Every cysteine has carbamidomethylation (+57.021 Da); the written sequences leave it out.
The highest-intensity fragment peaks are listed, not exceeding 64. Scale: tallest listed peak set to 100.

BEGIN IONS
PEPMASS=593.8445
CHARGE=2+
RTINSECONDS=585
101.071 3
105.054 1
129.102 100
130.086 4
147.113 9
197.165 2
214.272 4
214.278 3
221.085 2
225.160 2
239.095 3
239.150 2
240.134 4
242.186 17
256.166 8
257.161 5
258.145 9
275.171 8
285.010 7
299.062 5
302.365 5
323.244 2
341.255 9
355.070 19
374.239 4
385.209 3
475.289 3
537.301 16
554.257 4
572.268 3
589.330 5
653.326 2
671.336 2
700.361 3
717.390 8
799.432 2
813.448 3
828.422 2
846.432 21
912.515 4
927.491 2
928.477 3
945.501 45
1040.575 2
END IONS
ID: IKVEQNTVQK [very high]
Modifications: none
Elemental formula: C51H91N15O17
Monoisotopic mass: 1185.6717 Da
Error: +2.3 ppm
Matched intensity: 78%
Backbone bonds with an ion: 9 of 9
Source protein: Uroporphyrinogen-III C-methyltransferase (JBJ86_01185, A0AAN5PH27)
Position in protein: 84-93
Precursor neutral mass: 1185.674 Da
Stretches of unproven order: none
Peak assignments: 129.102 = y1-H2O | 945.501 = y8 | 846.432 = y7 | 242.186 = b2 | 537.301 = y9 2+ | 258.145 = y2-NH3 | 147.113 = y1 | 341.255 = b3 | 275.171 = y2 | 717.390 = y6 | 257.161 = y2-H2O | 589.330 = y5 | 130.086 = y1-NH3 | 912.515 = b8 | 374.239 = y3 | 700.361 = y6-NH3 | 101.071 = Q immonium | 475.289 = y4 | 813.448 = b7 | 928.477 = y8-NH3 | 323.244 = b3-H2O | 927.491 = y8-H2O | 1040.575 = b9 | 828.422 = y7-H2O | 225.160 = b2-NH3

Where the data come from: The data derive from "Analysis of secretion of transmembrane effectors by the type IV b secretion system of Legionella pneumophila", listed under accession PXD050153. The sample is from Legionella pneumophila. Digest: trypsin. MS instrument: Q Exactive | fragmentation: HCD.